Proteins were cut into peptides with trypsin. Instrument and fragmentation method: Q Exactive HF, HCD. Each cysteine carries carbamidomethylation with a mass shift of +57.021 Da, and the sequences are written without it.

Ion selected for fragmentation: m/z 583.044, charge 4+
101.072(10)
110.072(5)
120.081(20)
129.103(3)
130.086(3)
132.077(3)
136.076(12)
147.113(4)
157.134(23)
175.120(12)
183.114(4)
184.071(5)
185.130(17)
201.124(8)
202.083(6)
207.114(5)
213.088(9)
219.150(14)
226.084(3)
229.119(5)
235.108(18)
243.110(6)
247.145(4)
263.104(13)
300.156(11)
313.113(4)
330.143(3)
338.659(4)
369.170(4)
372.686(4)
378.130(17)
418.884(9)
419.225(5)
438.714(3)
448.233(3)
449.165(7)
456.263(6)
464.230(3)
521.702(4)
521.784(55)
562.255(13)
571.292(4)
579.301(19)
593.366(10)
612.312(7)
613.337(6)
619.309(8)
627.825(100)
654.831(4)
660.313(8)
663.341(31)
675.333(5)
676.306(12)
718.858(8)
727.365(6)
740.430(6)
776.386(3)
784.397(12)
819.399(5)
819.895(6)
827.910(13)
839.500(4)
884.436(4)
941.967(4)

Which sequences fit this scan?
IADFDLSNQAPDMAARLHSTR
ID confidence: very likely
Close rivals: none

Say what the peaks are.
y1 at 175.120, y5 at 613.337, y8++ at 456.263, y9++ at 521.784, y10++ at 579.301, y11++ at 627.825, y11+++ at 418.884, y12++ at 663.341, y13++ at 727.365, y14++ at 784.397, y15++ at 827.910, y16++ at 884.436, y17++ at 941.967, b2 at 185.130, b3 at 300.156, b5 at 562.255, b6 at 675.333, y11-NH3++ at 619.309, y12-NH3++ at 654.831, y13-NH3++ at 718.858, y15-NH3++ at 819.399, a2 at 157.134, int LS-H2O at 183.114, int SN-H2O at 184.071, int LS at 201.124, int SN at 202.083, int PD at 213.088, int DL at 229.119, int DF-CO at 235.108, int NQ at 243.110, int DF at 263.104, int SNQ at 330.143, int DFD at 378.130, int ADFD at 449.165, Imm-Q at 101.072, Imm-H at 110.072, Imm-F at 120.081, y15-NH3++ iso1 at 819.895

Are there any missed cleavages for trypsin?
n = 1; after R16.